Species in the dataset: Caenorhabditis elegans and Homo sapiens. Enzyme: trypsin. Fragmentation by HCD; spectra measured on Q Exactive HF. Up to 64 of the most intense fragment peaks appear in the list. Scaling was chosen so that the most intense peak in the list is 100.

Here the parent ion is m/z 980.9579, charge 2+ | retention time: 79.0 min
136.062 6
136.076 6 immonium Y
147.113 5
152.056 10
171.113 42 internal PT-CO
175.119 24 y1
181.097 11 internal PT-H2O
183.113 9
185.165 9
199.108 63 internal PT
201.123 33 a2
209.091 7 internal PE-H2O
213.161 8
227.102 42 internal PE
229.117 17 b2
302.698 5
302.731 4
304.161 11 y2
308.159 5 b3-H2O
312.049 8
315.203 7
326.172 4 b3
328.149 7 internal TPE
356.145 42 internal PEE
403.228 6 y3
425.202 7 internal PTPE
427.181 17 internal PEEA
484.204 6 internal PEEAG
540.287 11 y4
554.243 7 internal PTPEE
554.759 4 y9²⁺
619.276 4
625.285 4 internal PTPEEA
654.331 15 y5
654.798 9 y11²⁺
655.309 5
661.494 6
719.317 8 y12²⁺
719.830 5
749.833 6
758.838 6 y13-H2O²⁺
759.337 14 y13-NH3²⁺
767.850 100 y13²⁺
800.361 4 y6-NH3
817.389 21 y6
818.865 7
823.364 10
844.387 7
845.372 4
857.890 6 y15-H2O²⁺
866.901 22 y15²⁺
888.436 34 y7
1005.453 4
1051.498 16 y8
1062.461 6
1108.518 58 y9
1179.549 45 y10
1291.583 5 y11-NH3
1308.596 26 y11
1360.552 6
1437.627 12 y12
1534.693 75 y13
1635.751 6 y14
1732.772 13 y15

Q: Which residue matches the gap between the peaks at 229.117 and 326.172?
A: That is a gap of 97.055, so it matches proline (P) (residue mass 97.053).

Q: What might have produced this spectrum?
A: EVPTPEEAGYAYNHVER, 99%

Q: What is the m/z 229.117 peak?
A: That's b2 at m/z 229.117, in other words the first 2 residues (EV), charge 1+.